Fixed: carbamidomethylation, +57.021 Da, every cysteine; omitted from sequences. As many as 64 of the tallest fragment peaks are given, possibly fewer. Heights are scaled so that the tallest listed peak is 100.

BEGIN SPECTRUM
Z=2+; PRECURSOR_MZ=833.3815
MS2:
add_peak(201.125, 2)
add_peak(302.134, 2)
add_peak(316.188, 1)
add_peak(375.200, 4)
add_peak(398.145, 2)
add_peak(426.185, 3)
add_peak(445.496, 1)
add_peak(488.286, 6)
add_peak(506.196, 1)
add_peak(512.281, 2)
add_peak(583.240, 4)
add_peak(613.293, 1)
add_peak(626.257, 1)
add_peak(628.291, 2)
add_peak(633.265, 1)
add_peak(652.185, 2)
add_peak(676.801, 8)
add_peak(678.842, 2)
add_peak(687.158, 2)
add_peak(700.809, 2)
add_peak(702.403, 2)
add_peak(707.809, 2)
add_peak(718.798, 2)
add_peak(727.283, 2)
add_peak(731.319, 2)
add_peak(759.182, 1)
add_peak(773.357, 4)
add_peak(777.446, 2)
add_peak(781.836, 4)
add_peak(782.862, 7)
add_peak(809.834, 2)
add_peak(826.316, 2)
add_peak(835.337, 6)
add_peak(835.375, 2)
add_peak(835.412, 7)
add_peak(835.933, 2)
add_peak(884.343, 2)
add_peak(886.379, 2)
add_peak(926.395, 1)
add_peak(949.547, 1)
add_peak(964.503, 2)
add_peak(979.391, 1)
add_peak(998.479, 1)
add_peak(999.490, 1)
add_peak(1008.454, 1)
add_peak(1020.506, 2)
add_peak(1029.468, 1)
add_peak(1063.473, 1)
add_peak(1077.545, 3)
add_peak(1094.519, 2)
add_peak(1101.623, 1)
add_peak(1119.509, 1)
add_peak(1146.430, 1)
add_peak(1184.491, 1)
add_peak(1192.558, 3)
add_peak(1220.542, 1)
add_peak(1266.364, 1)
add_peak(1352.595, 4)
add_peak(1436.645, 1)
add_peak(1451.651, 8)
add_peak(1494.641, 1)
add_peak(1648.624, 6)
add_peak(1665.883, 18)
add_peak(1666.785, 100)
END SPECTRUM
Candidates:
1. DVVCDNCTK[hydroxyisobutyryl]IEAR - toss-up, 40%
Neutral mass: 1664.748 Da
Fragment annotation: y3 at 375.200 | y4 at 488.286 | y10^2 at 676.801 | y5 at 702.403 | y8 at 1077.545 | y9 at 1192.558 | y10 at 1352.595 | y11 at 1451.651

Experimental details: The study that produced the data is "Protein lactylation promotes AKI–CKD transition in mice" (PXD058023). Sampled organism(s): Mus musculus. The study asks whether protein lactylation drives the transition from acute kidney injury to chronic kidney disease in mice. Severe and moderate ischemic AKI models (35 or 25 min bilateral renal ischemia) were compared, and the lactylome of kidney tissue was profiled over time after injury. Recorded for this sample: material: kidney. Peptides were produced with trypsin as the protease. The spectra were recorded on timsTOF Pro. Fragment peaks have been charge-reduced to 1+ wherever their charge could be determined.